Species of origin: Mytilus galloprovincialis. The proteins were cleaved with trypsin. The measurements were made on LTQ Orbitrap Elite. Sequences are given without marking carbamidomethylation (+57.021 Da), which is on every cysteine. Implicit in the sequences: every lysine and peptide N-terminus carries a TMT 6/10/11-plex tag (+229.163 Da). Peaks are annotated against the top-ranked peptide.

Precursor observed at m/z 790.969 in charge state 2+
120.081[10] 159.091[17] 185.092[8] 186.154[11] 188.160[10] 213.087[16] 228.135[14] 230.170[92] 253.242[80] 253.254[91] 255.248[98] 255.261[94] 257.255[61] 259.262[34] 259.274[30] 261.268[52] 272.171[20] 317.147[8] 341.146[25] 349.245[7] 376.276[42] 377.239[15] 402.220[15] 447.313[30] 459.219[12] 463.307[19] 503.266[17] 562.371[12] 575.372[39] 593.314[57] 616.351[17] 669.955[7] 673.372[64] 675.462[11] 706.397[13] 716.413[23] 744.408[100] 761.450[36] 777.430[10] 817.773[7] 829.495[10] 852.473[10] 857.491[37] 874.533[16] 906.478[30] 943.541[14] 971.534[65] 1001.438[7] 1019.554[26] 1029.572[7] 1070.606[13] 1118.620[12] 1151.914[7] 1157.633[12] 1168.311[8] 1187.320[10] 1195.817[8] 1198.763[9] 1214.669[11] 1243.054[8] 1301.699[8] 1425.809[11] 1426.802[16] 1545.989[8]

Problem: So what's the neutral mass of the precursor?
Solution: The m/z less the proton mass (1.00728), all multiplied by 2, is 1579.923 Da.

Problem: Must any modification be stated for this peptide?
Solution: No, none to report.

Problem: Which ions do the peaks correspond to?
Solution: y1 376.276, y2 463.307, y3 562.371, y4 675.462, b1 377.239, b3 593.314, b4 706.397, b5 777.430, b6 906.478, b7 1019.554, b8 1118.620, a1 349.245, imm(F) 120.081, cleaved tag 230.170

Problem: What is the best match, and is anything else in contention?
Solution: FTDLAELVSK, 0.99
Likely also present: GDTLGALNVSPDQLWQAK (3+, m/z 791.11): b2 402.220, y2 447.313, b3 503.266, y3 575.372, b4 616.351, b5 673.372, b6 744.408, y4 761.450, b7 857.491, y5 874.533, b8 971.534, b9 1070.606, b10 1157.633, y8 1214.669, y9 1301.699